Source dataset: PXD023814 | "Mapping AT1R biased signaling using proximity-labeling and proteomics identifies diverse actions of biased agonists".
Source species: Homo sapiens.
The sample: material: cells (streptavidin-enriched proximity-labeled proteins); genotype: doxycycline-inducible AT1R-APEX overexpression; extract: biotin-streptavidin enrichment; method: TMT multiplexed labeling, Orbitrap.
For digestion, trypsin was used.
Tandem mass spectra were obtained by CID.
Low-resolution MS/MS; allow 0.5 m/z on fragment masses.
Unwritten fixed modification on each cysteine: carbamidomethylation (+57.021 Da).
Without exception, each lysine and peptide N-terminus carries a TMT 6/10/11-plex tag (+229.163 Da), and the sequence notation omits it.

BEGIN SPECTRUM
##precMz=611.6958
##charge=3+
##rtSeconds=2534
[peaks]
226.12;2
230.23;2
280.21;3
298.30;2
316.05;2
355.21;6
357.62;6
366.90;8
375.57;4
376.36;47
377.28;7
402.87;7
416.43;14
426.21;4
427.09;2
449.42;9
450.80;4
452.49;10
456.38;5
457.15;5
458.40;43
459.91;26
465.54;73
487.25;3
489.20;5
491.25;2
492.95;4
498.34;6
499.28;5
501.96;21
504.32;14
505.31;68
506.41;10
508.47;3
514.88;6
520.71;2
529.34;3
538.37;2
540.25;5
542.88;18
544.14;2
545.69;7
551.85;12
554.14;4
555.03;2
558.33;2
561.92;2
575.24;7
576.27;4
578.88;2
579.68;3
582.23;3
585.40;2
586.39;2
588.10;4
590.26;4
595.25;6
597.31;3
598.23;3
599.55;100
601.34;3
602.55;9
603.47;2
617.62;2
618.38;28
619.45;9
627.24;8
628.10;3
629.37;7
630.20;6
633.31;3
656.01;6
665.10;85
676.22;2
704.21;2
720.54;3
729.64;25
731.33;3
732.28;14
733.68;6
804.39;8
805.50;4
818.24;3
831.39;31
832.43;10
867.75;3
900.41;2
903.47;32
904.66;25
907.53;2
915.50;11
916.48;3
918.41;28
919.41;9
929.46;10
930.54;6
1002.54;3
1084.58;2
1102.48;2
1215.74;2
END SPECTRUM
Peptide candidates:
1. NTSTVVSPSLLEK, probability 99%
Modified residues: only the fixed ones | Monoisotopic mass: 1832.0661 Da | Precursor mass error: -0.3 ppm | Cleavages seen: 8 of 12 | Species: Homo sapiens | Residues the ladder does not order: N1-T4, P8-S9
Labelled peaks:
mz,ion
376.36,y1
377.28,y1 13C
416.43,b6^2+
449.42,y6-H2O^2+
458.40,y6^2+
459.91,b7^2+
487.25,y2-H2O
501.96,y7^2+
504.32,a3
505.31,y2
506.41,y2 13C
542.88,b9-H2O^2+ or y8-NH3^2+
599.55,b10-H2O^2+
618.38,y3
619.45,y3 13C
633.31,b4
665.10,b11^2+
729.64,b12^2+
731.33,y4
732.28,b5
831.39,b6
832.43,b6 13C
900.41,b7-H2O
915.50,y6
916.48,y6 13C
918.41,b7
919.41,b7 13C
1002.54,y7
1102.48,b9
1215.74,b10